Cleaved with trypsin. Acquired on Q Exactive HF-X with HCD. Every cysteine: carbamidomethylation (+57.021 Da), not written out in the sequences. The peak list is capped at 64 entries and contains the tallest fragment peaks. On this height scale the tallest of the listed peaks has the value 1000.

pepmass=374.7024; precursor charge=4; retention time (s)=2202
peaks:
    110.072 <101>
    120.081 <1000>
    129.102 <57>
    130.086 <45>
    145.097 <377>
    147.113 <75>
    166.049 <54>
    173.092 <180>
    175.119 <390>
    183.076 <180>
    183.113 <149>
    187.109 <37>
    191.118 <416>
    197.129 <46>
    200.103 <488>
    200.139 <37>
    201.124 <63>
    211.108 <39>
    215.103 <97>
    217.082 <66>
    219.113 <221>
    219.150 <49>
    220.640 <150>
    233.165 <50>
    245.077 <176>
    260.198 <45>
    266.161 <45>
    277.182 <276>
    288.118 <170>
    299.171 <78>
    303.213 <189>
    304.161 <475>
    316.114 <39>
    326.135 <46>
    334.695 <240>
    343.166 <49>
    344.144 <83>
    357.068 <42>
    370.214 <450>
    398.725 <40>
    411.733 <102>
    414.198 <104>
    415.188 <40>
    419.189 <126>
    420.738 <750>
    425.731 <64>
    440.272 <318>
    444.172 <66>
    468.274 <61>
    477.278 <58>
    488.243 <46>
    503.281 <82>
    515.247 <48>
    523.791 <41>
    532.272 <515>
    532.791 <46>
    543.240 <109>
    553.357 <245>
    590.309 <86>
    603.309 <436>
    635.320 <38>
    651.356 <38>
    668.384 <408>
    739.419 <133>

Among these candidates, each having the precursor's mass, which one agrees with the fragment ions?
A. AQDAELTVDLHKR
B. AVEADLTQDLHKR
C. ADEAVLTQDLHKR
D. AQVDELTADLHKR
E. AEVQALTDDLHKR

Chosen: D (AQVDELTADLHKR). Matching the b and y ions to the spectrum gives 9 for A, 9 for B, 10 for C, 16 for D and 8 for E.

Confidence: confident, 99%
Interpreted peaks:
| m/z | ion |
|---|---|
| 110.072 | imm. H |
| 145.097 | TA-CO internal |
| 173.092 | TA internal |
| 175.119 | y1 |
| 183.076 | b2-NH3 |
| 187.109 | VD-CO internal |
| 200.103 | b2 |
| 215.103 | VD internal |
| 217.082 | DE-CO internal |
| 220.640 | y3++ |
| 245.077 | DE internal |
| 266.161 | HK internal |
| 277.182 | y4++ |
| 288.118 | TAD internal |
| 299.171 | b3 |
| 303.213 | y2 |
| 326.135 | VDE-H2O internal |
| 334.695 | y5++ |
| 344.144 | VDE internal |
| 370.214 | y6++ |
| 411.733 | y7-H2O++ |
| 414.198 | b4 |
| 420.738 | y7++ |
| 440.272 | y3 |
| 468.274 | y8-H2O++ |
| 477.278 | y8++ |
| 515.247 | a5 |
| 532.791 | y9-H2O++ |
| 543.240 | b5 |
| 553.357 | y4 |
| 590.309 | y10-H2O++ |
| 651.356 | y5-NH3 |
| 668.384 | y5 |
| 739.419 | y6 |